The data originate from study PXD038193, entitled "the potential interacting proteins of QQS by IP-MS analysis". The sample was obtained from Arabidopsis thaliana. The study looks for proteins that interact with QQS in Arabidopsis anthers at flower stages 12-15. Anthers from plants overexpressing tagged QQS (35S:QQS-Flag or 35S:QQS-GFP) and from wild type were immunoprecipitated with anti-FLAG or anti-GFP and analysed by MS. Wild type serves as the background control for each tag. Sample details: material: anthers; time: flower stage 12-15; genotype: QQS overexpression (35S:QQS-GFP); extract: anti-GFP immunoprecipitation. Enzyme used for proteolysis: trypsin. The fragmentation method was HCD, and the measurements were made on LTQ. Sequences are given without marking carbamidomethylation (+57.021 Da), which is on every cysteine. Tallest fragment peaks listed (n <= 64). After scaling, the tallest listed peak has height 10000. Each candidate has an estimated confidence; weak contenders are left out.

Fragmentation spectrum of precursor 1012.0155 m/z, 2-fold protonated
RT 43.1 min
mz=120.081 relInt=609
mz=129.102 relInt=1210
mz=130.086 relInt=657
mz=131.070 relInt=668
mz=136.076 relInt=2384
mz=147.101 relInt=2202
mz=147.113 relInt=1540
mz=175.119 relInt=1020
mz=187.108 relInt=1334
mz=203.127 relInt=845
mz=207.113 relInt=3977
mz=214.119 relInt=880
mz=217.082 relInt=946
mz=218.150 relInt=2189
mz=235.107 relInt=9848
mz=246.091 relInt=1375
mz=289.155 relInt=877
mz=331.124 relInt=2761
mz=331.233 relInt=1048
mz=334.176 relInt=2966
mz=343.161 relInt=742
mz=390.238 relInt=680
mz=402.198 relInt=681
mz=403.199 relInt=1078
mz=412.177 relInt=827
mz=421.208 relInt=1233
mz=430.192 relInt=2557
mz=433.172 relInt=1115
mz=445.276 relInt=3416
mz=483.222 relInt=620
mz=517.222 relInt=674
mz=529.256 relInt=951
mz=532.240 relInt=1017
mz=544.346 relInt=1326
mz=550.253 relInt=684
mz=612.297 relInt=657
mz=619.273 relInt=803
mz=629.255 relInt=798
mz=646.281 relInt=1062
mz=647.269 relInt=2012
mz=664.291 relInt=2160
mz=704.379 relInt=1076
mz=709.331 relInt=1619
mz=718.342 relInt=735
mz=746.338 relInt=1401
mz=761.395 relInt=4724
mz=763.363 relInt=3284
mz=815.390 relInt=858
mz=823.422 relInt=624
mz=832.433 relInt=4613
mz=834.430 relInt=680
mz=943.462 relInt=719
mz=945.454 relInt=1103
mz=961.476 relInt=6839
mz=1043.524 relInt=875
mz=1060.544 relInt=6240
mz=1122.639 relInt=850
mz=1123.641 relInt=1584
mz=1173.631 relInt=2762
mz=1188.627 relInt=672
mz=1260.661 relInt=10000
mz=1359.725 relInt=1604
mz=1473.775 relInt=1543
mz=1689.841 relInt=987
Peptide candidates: {"AYVSENVSLVEAGCVNLAK": "99%"}
Modifications: only the fixed ones; Formula: C87H143N23O30S; Precursor mass error: +3.6 ppm; Intensity explained: 80%; Bond coverage: 17 of 18; Precursor neutral mass: 2022.016 Da
Fragment annotation: 129.102 (y1-H2O), 130.086 (y1-NH3), 136.076 (immonium Y), 147.113 (y1), 187.108 (int(VS)), 207.113 (a2), 214.119 (int(NV)), 217.082 (int(SE)), 218.150 (y2), 235.107 (b2), 331.124 (int(SEN)), 331.233 (y3), 334.176 (b3), 343.161 (int(ENV)), 403.199 (b4-H2O), 421.208 (b4), 430.192 (int(VSEN)), 445.276 (y4), 532.240 (b5-H2O), 544.346 (y5), 550.253 (b5), 646.281 (b6-H2O), 647.269 (b6-NH3), 664.291 (b6), 704.379 (y6), 746.338 (b7-NH3), 761.395 (y7), 763.363 (b7), 832.433 (y8), 943.462 (y9-H2O), 961.476 (y9), 1043.524 (y10-NH3), 1060.544 (y10), 1173.631 (y11), 1260.661 (y12), 1359.725 (y13), 1473.775 (y14), 1689.841 (y16)